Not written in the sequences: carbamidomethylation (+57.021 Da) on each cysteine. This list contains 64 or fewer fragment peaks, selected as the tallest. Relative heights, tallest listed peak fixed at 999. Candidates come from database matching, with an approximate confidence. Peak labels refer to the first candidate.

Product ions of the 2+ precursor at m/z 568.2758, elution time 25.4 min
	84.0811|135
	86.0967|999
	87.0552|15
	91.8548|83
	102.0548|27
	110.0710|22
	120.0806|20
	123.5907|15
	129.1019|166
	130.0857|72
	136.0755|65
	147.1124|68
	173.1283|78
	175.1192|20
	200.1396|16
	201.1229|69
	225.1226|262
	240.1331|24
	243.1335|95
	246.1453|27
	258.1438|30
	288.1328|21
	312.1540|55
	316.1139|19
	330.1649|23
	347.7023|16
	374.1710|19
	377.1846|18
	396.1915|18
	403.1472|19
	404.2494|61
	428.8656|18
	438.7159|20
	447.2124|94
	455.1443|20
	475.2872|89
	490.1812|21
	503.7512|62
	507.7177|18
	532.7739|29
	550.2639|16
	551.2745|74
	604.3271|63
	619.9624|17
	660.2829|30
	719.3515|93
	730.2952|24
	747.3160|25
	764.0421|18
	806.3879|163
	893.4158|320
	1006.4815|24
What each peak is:
147.1124	y1
404.2494	y3
475.2872	y4
604.3271	y5
719.3515	y6
806.3879	y7
893.4158	y8
447.2124	y8^2+
503.7512	y9^2+
243.1335	b2
330.1649	b3
129.1019	y1-H2O
130.0857	y1-NH3
258.1438	y2-H2O
225.1226	b2-H2O
312.1540	b3-H2O
102.0548	a1
173.1283	int. IS-CO
200.1396	int. AK
201.1229	int. IS
316.1139	int. DEA
403.1472	int. SDEA
84.0811	imm K-NH3
86.0967	imm L/I
Suggested sequence: [Acetyl]-SISSDEAKEK
Est. probability: 99%
Could also be: none
PTMs: acetylation on the N-terminus
Chemical formula: C46H78N12O21
Intensity explained: 81%
Bonds covered: 8 of 9
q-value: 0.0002
Measured neutral mass: 1134.537 Da

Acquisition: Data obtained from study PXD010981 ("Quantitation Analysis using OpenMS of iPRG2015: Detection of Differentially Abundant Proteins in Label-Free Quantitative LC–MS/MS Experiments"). This sample is of Saccharomyces cerevisiae origin. Sample details: strain: S288c (ATCC 204508); material: tryptic digest of whole cells with spiked-in protein digests; spike-in mixture: sample 1. Enzymatic digestion was performed using trypsin. Instrument used: Q Exactive. Fragmentation used: HCD.